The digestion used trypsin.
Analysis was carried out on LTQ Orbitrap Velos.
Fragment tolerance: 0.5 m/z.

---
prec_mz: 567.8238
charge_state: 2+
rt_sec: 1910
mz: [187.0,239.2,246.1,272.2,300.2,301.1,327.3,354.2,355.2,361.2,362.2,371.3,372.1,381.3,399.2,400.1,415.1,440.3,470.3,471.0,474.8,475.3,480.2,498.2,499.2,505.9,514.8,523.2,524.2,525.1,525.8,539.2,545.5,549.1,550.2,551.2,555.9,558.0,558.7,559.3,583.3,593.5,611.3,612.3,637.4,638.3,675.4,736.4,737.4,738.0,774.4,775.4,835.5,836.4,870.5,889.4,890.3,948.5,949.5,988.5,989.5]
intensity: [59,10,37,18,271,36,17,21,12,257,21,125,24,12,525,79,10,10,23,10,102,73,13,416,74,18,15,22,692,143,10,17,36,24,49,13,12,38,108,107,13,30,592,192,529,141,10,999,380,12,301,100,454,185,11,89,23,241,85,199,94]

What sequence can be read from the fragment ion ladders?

The precursor has m/z 567.8238 and charge 2+, which gives a neutral mass of 1133.633 Da.

y series | from C-terminus | start H2O + H+ (19.018):
y2 246.1: +227.1 = perhaps A + R, or K/Q + V, or L/I + N (order unknown)
y3 361.2: +115.1 = D
y4 524.2: +163.0 = Y
y5 637.4: +113.2 = L/I
y6 736.4: +99.0 = V
y7 835.5: +99.1 = V
y8 948.5: +113.0 = L/I
Last y ion to MH+: 186.1 = perhaps W, or A + D, or E + G, or S + V (order unknown)

Reading from the N-terminal end, the b series starts at a proton (1.007):
b(n) 187.0: +186.0 = perhaps W, or A + D, or E + G, or S + V (order unknown)
b(n) 300.2: +113.2 = L/I
b(n) 399.2: +99.0 = V
b(n) 498.2: +99.0 = V
b(n) 611.3: +113.1 = L/I
b(n) 774.4: +163.1 = Y
b(n) 889.4: +115.0 = D
b(n) 988.5: +99.1 = V
From the final b ion to the full peptide (MH+, water subtracted): 128.1 = K/Q

That gives <186.0>LVVLYDV(K/Q); these steps do not settle the rest. Any L could be I.

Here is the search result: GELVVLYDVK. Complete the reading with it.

186.0: GE, 186.064 by calculation
Peptide mass: 1133.633 Da (calculated).

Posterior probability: 99%
Ion assignments: [(246.1, "y2"), (361.2, "y3"), (524.2, "y4"), (637.4, "y5"), (736.4, "y6"), (835.5, "y7"), (948.5, "y8"), (474.8, "y8²⁺"), (187.0, "b2"), (300.2, "b3"), (399.2, "b4"), (498.2, "b5"), (611.3, "b6"), (774.4, "b7"), (889.4, "b8"), (988.5, "b9"), (593.5, "b6-H2O"), (371.3, "a4"), (470.3, "a5"), (558.7, "parent-H2O²⁺"), (362.2, "y3 M+1"), (400.1, "b4 M+1"), (499.2, "b5 M+1"), (525.1, "y4 M+1"), (612.3, "b6 M+1"), (638.3, "y5 M+1"), (737.4, "y6 M+1"), (775.4, "b7 M+1"), (836.4, "y7 M+1"), (890.3, "b8 M+1"), (949.5, "y8 M+1"), (989.5, "b9 M+1")]